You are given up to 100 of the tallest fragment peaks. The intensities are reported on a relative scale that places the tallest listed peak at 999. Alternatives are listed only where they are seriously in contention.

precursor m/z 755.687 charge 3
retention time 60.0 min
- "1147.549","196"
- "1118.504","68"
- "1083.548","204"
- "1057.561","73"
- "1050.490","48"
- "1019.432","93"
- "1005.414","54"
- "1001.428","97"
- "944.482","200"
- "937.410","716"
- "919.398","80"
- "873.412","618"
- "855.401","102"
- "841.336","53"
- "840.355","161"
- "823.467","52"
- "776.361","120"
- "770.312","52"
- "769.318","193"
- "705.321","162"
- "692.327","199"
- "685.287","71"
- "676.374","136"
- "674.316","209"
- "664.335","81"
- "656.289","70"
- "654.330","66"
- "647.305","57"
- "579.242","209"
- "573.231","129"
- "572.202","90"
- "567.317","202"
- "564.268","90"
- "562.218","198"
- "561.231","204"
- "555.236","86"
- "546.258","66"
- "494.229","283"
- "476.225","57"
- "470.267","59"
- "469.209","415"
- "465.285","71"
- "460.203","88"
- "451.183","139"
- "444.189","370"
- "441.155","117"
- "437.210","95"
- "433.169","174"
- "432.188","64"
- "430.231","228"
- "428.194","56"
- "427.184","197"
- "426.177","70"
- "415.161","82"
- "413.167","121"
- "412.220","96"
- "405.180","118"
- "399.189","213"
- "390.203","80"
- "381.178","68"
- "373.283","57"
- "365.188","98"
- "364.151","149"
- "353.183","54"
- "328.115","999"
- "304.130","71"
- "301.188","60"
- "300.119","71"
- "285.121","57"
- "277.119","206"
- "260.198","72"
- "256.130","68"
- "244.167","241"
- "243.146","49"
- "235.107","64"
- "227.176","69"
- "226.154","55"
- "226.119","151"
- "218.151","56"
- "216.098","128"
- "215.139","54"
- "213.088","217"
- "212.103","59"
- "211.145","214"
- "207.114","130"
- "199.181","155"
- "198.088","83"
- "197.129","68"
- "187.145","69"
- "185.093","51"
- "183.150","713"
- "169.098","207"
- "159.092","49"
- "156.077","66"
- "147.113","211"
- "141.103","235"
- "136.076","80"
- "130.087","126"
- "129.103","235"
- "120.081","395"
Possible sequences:
  QSSFEIPDDVPLPAGW(diox)EM(ox)AK | highly likely
Modifications: dioxidation on W16 and oxidation on M18
Formula: C100H149N23O35S
Intensity explained: 60%
Bonds covered: 13 of 19
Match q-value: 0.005
Protein: Transcriptional coactivator YAP1 (YAP1, P46937)
Position in protein: 162-181
Measured neutral mass: 2264.039 Da
Order taken from the database: Q1-S2, S3-E5, P7-D9, G15-W16
Annotated peaks:
120.081 imm. F
129.103 y1-H2O
130.087 y1-NH3
147.113 y1
159.092 imm. W
198.088 b2-H2O
216.098 b2
218.151 y2
226.119 internal-PAG
285.121 b3-H2O
301.188 y3-CH4SO
328.115 internal-PDD
364.151 internal-SFE
365.188 y3
390.203 internal-FEI
427.184 internal-PDDV
430.231 y4-CH4SO
432.188 b4-H2O
433.169 b4-NH3
437.210 y8-CH4SO^2+
444.189 internal-PAGW(diox)
451.183 internal-SSFE
460.203 y8-H2O^2+
469.209 y8^2+
494.229 y4
561.231 b5-H2O
562.218 b5-NH3
573.231 internal-PAGW(diox)E
579.242 b5
654.330 internal-PLPAGW(diox)
664.335 a6
674.316 b6-H2O
692.327 b6
705.321 y6-CH4SO
769.318 y6
776.361 y7-CH4SO
840.355 y7
873.412 y8-CH4SO
919.398 y8-H2O
937.410 y8
1001.428 b9-H2O
1019.432 b9
1050.490 y9
1083.548 y10-CH4SO
1118.504 b10
1147.549 y10

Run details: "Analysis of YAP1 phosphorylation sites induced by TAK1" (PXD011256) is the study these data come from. The biological material was derived from Homo sapiens. The study maps YAP residues phosphorylated by the kinase TAK1. Flag-tagged YAP was immunoprecipitated from HEK293T cells co-transfected with HA-tagged wild-type TAK1 or a kinase-dead TAK1 mutant, and its phosphorylation sites were compared by LC-MS/MS. Conditions of this sample: strain: HEK293T; material: cells; genotype: Flag-YAP with HA-TAK1 overexpression; extract: anti-Flag immunoprecipitate (YAP). Proteolysis: trypsin. How were the spectra acquired? On LTQ Orbitrap Elite, using HCD.